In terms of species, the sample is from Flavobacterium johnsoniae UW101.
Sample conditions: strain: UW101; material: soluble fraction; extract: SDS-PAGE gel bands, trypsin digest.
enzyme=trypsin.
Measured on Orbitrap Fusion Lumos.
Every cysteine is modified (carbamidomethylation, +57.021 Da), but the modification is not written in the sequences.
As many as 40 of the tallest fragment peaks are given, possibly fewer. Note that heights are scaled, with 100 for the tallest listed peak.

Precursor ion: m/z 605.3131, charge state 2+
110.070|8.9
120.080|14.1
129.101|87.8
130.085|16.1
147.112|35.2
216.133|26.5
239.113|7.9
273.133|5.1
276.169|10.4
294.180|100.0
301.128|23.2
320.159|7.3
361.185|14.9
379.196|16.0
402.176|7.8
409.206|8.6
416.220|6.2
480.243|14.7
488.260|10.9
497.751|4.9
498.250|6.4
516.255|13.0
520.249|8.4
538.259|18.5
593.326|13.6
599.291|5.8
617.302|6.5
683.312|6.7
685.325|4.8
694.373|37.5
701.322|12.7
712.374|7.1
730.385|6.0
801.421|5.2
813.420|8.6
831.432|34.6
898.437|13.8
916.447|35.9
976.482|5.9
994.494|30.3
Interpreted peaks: [(294.180, "y2"), (129.101, "y1-H2O"), (694.373, "y6"), (916.447, "b8"), (147.112, "y1"), (831.432, "y7"), (994.494, "y8"), (216.133, "b2"), (301.128, "internal YH"), (130.085, "y1-NH3"), (379.196, "b3"), (361.185, "b3-H2O"), (480.243, "y4"), (120.080, "Imm-F"), (898.437, "b8-H2O"), (593.326, "y5"), (516.255, "b4"), (488.260, "a4"), (276.169, "y2-H2O"), (110.070, "Imm-H"), (813.420, "y7-H2O"), (409.206, "y3"), (239.113, "internal HT"), (402.176, "internal YHT"), (712.374, "b6-H2O"), (617.302, "b5"), (416.220, "y7²⁺"), (730.385, "b6"), (976.482, "y8-H2O"), (599.291, "b5-H2O"), (801.421, "b7"), (273.133, "internal YH-CO"), (497.751, "y8²⁺")]
ID: SKYHTIADFK, high
Modified residues: none
Molecular formula: C56H84N14O16
Mass error: -6.1 ppm
Intensity explained: 91%
Bond coverage: 8 of 9
Organism: Flavobacterium johnsoniae
Order taken from the database: S1-K2